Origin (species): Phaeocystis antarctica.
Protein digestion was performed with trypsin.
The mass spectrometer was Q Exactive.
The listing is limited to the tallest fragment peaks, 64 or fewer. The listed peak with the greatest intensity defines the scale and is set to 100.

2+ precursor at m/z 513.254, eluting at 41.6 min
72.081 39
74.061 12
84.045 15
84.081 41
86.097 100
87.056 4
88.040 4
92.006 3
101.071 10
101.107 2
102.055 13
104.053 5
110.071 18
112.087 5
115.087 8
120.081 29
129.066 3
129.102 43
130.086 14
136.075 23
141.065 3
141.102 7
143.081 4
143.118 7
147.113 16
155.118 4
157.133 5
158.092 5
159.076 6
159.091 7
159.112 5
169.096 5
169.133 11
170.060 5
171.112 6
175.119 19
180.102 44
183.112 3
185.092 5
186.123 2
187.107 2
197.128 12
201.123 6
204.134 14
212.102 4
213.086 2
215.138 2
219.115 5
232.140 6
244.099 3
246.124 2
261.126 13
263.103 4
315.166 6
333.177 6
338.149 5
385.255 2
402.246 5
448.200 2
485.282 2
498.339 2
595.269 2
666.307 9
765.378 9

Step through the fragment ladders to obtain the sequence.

Taking the precursor at m/z 513.254 with its charge of 2+, we get a neutral mass of 1024.493 Da.

y ladder, starting at 19.018 for water plus a proton, read from the C-terminus:
y1 147.113: +128.095 = K
y2 204.134: +57.021 = G
y3 333.177: +129.043 = E
y4 448.200: +115.023 = D
y5 595.269: +147.069 = F
y6 666.307: +71.038 = A
y7 765.378: +99.071 = V
Step from the last y ion to MH+: 260.12 = a gap, perhaps L/I + M(+15.99), or P + Y

Result: [gap 260.12]VAFDEGK, incomplete where a mass is shown.

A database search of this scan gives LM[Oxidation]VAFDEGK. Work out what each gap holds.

260.12: LM[Oxidation], 260.119 by calculation
The whole peptide comes to 1024.490 Da, against 1024.493 measured.

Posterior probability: 0.99
Fragment annotation:
86.097 → L/I immonium
129.102 → y1-H2O
84.081 → K-NH3 immonium
72.081 → V immonium
120.081 → F immonium
147.113 → y1
84.045 → E-H2O immonium
130.086 → y1-NH3
204.134 → y2
102.055 → E immonium
261.126 → b2
197.128 → b2-CH4SO
666.307 → y6
765.378 → y7
315.166 → y3-H2O
333.177 → y3
104.053 → M immonium
88.040 → D immonium
101.107 → K immonium
595.269 → y5
448.200 → y4
187.107 → y2-NH3
186.123 → y2-H2O